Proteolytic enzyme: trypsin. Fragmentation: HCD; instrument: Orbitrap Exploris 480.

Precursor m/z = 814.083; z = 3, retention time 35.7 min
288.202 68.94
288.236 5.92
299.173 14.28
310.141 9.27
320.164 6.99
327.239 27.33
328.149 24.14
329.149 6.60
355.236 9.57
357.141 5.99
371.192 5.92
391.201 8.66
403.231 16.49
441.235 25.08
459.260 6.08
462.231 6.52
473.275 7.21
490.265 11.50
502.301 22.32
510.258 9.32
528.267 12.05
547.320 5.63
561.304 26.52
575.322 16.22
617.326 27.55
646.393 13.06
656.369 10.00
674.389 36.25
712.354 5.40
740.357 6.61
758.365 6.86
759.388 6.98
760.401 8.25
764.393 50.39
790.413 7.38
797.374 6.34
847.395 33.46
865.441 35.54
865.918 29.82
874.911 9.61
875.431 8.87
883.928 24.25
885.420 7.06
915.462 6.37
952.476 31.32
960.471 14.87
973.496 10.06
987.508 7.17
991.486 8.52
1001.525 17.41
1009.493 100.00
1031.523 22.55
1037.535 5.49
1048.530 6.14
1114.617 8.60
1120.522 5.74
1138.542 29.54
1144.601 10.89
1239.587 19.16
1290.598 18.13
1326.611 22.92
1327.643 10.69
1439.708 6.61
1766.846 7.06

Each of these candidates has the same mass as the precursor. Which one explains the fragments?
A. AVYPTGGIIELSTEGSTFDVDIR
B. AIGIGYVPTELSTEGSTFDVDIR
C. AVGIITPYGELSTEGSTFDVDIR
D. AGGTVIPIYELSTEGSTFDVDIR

B, peptide AIGIGYVPTELSTEGSTFDVDIR. The counts of b and y ions that match are 14 for A, 19 for B, 14 for C and 14 for D.

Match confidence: 0.99
Explained peaks:
* 1009.49 = y(9)
* 288.20 = y(2)
* 764.39 = y(6)
* 674.39 = b(7)
* 865.44 = y(7)
* 952.48 = y(8)
* 1138.54 = y(10)
* 617.33 = y(5)
* 327.24 = a(4)
* 441.24 = int. PTEL
* 883.93 = y(16)(2+)
* 328.15 = int. PTE
* 1326.61 = y(12)
* 502.30 = y(4)
* 1239.59 = y(11)
* 1001.53 = b(10)
* 403.23 = y(3)
* 575.32 = b(6)
* 646.39 = a(7)
* 528.27 = int. PTELS
* 656.37 = b(7)-H2O
* 874.91 = y(16)-H2O(2+)
* 355.24 = b(4)
* 310.14 = int. PTE-H2O
* 391.20 = int. GIGY
* 1114.62 = b(11)
* 991.49 = y(9)-H2O
* 1766.85 = y(16)
* 320.16 = int. GYV
* 1439.71 = y(13)
* 1120.52 = y(10)-H2O
Likely also present: EQLLLALPMNAVC(+57.02)R (2+), giving b(3) 371.19, y(7) 847.40, y(8) 960.47, y(10) 1144.60